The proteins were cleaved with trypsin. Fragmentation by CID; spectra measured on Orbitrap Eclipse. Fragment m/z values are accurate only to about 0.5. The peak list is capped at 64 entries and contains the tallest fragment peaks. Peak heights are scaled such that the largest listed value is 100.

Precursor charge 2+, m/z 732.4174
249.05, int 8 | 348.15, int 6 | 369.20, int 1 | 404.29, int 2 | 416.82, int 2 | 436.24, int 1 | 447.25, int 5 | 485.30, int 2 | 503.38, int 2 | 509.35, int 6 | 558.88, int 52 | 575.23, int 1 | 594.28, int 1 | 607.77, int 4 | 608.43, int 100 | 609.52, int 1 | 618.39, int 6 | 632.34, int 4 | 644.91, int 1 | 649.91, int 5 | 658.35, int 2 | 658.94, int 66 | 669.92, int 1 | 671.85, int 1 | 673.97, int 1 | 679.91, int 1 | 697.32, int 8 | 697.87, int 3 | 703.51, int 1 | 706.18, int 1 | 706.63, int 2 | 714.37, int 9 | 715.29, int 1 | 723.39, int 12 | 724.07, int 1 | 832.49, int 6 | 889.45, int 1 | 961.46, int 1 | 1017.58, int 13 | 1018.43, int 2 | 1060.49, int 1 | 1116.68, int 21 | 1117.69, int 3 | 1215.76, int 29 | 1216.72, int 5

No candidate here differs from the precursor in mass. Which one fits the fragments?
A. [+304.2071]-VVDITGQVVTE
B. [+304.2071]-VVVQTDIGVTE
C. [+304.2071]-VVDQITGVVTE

A: [+304.2071]-VVDITGQVVTE. Count of matched b and y ions: 15 for A, 8 for B and 11 for C.

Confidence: 99%
Annotated peaks:
249.05: y2
348.15: y3
447.25: y4
503.38: b2
618.39: b3
632.34: y6
714.37: b4-NH3
723.39: p-H2O^2
832.49: b5
1017.58: b7
1018.43: b7+i
1116.68: b8
1117.69: b8+i
1215.76: b9
1216.72: b9+i